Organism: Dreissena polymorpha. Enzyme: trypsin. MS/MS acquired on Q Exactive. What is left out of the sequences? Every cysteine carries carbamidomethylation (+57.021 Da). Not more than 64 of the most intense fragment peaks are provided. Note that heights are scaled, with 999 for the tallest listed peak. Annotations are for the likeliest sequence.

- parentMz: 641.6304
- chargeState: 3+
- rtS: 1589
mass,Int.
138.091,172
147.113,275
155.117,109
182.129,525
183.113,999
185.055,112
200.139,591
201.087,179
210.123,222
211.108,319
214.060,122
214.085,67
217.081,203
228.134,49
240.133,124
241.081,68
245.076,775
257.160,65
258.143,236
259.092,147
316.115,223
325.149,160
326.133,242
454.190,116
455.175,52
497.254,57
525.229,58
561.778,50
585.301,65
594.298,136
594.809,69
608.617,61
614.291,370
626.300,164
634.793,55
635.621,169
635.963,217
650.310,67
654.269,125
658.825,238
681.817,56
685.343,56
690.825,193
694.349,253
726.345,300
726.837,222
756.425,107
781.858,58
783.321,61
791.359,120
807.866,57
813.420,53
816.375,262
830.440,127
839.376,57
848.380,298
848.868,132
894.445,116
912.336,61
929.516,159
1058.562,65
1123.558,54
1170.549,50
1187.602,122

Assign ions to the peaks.
y1+ +K 147.113; y2++ +Q 138.091; y7+ 894.445; y8++ +V 497.254; y9++ +E 561.778; y10++ +E 626.300; y11++ +E 690.825; y12++ +A 726.345; y14++ +DE 848.380; b2+ +QV 228.134; y2-H2O+ 257.160; y2-NH3+ 258.143; y8-CH4SO+ 929.516; y9-CH4SO+ 1058.562; y10-CH4SO+ 1187.602; y11-CH4SO++ 658.825; y11-H2O++ 681.817; y12-CH4SO++ 694.349; y13-H2O++ 781.858; y14-CH4SO++ 816.375; y14-H2O++ 839.376; b2-H2O+ 210.123; b2-NH3+ 211.108; b3-H2O+ 325.149; b3-NH3+ 326.133; b4-H2O+ 454.190; b4-NH3+ 455.175; b5-H2O+ 525.229; b6-H2O+ 654.269; b7-H2O+ 783.321; b11-H2O++ 634.793; a2+ 200.139; p-H2O+++ 635.621; p-NH3+++ 635.963; int EA 201.087; int DE-CO 217.081; int EE-H2O 241.081; int DE 245.076; int EE 259.092; int DEA 316.115

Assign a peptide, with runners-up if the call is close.
1) QVDEAEEEVTRM(ox)NTQK: confident

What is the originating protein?
Myosin motor domain-containing protein (DPMN_026642, A0A9D4RDQ0), residues 1778 to 1793.

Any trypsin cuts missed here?
Yes, 1; the enzyme did not cut after R11.

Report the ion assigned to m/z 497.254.
mz=497.254; ion=y8++; description=the last 8 residues (VTRMNTQK), charge 2+